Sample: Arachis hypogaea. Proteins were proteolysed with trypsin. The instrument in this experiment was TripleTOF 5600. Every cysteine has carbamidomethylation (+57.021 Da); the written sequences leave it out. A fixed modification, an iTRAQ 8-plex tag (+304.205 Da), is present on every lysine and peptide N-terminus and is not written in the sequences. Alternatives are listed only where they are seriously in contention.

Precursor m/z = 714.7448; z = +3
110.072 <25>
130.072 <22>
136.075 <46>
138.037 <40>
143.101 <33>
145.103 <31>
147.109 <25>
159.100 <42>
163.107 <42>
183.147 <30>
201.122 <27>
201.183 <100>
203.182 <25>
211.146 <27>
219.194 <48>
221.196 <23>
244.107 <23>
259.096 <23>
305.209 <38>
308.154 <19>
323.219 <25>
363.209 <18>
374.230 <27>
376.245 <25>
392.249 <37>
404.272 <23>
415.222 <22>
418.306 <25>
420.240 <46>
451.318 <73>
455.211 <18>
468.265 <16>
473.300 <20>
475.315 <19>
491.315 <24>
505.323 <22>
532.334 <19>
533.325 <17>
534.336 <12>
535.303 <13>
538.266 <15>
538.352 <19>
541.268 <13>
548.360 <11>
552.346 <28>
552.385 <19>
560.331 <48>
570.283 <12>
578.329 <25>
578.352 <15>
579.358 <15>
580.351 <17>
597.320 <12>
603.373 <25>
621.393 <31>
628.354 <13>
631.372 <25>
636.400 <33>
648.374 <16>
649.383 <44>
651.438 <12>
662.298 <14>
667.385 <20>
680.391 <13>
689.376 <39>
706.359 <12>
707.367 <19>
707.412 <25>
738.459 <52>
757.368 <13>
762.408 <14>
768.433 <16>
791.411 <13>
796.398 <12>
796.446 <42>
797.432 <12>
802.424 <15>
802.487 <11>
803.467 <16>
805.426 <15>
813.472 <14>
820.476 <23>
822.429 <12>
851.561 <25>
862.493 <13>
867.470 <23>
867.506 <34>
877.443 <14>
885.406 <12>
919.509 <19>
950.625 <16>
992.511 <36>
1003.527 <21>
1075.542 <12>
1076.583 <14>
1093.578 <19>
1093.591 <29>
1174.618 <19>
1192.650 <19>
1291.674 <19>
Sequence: DLSSIGDTVVISVTK
ID confidence: 99%
Modified residues: only the fixed ones
Chemical formula: C80[13C]14H164N22[15N]2O31
Mass error: -13.0 ppm
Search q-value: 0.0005
Order not fixed by the main ion series: S3-I5, G6-D7, V13-T14
Peak labels:
- a1, 392.249
- b1, 420.240
- y1, 451.318
- a2, 505.323
- b2, 533.325
- y3, 651.438
- b4-H2O, 689.376
- y4, 738.459
- b5, 820.476
- y5, 851.561
- y6, 950.625
- b7, 992.511
- b8-H2O, 1075.542
- b8, 1093.578
- b9-H2O, 1174.618
- b9, 1192.650